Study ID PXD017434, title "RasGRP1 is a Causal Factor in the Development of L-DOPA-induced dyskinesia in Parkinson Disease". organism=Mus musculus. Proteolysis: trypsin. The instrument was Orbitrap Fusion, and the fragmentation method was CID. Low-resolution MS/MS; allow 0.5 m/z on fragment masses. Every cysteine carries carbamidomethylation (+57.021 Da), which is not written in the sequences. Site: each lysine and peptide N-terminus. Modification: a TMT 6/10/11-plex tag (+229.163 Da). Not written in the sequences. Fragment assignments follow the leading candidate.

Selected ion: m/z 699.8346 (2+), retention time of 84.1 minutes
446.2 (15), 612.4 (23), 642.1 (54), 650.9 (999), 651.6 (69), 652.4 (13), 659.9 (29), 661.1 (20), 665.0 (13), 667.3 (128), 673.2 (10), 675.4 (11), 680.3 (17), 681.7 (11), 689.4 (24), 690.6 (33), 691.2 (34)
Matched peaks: 612.4 = b4-H3PO4, 650.9 = prec-H3PO4²⁺, 689.4 = y5
Assignment: ESPS[Phospho]WVTQR, favoured, 65% / ES[Phospho]PSWVTQR, outside chance, 20% / anything else, outside chance, 15%
The doubt is over which residue is modified.